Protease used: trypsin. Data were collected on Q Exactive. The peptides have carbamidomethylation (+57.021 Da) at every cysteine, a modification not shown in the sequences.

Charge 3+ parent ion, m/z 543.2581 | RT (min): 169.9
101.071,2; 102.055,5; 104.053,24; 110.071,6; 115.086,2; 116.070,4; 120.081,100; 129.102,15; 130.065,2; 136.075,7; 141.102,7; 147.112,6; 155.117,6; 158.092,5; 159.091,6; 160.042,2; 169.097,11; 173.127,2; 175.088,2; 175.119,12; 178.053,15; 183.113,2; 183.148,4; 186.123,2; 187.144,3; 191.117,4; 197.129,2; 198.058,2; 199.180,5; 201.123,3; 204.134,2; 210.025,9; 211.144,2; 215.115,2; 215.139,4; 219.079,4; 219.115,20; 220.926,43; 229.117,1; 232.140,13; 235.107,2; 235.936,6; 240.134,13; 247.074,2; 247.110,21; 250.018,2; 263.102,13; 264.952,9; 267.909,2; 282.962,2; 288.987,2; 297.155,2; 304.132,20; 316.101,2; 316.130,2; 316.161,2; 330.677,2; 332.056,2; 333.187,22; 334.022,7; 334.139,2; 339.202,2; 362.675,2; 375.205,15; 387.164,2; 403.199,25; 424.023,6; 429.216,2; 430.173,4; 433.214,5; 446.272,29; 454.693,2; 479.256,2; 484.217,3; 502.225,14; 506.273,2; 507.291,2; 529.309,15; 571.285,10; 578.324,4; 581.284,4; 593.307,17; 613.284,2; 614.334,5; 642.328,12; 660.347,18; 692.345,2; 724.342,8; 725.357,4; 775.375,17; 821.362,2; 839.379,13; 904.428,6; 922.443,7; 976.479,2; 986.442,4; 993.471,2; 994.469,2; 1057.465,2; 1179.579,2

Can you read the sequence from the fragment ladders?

The precursor has m/z 543.2581 and charge 3+, which gives a neutral mass of 1626.752 Da.

y ions read from the C-terminal end; the starting point is water plus a proton (19.018):
y1 175.119: +156.101 = R
y2 232.140: +57.021 = G
y3 333.187: +101.047 = T
y4 446.272: +113.085 = L/I
y5 593.307: +147.035 = M(+15.99)
y6 724.342: +131.035 = M
y7 839.379: +115.037 = D
y8 986.442: +147.063 = F
y9 1057.465: +71.023 = A
MH+ minus the last y ion: 570.29 = a gap that this step does not resolve

b series read N-terminus first; origin at a proton (1.007):
b2 247.110: +246.103 = perhaps M(+15.99) + V (order unknown)
b3 304.132: +57.022 = G
b4 403.199: +99.067 = V
b6 571.285: +168.086 = perhaps A + P (order unknown)
b7 642.328: +71.043 = A
b9 904.428: +262.100 = perhaps D + F, or M + M (order unknown)

That gives <246.103>GV<168.086>AFDMM(ox)LTGR; these steps do not settle the rest. Any L could be I.

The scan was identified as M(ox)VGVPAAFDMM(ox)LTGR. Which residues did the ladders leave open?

246.103: M(ox)V, 246.104 by calculation
168.086: PA, 168.090 by calculation
Its calculated mass is 1626.757 Da, and the precursor gives 1626.752.

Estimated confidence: 0.98
Assigned peaks:
m/z 104.05: Imm-M
m/z 120.08: Imm-F
m/z 141.10: PA-CO internal
m/z 158.09: y1-NH3
m/z 169.10: PA internal
m/z 175.12: y1
m/z 183.11: b2-CH4SO
m/z 187.14: LT-CO internal
m/z 197.13: VP internal
m/z 215.12: y2-NH3
m/z 215.14: LT internal
m/z 219.08: DM-CO internal
m/z 219.12: a2
m/z 232.14: y2
m/z 235.11: FD-CO internal
m/z 240.13: b3-CH4SO
m/z 247.07: DM internal
m/z 247.11: b2
m/z 263.10: FD internal
m/z 297.16: y5++
m/z 304.13: b3
m/z 316.16: y3-NH3
m/z 330.68: y6-CH4SO++
m/z 333.19: y3
m/z 334.14: AFD internal
m/z 339.20: b4-CH4SO
m/z 362.68: y6++
m/z 375.21: a4
m/z 403.20: b4
m/z 446.27: y4
m/z 502.23: PAAFD internal
m/z 507.29: b6-CH4SO
m/z 529.31: y5-CH4SO
m/z 571.29: b6
m/z 578.32: b7-CH4SO
m/z 581.28: y11-CH4SO++
m/z 593.31: y5
m/z 613.28: y11++
m/z 614.33: a7
m/z 642.33: b7
m/z 660.35: y6-CH4SO
m/z 724.34: y6
m/z 775.38: y7-CH4SO
m/z 821.36: y7-H2O
m/z 839.38: y7
m/z 904.43: b9
m/z 922.44: y8-CH4SO
m/z 986.44: y8
m/z 1057.47: y9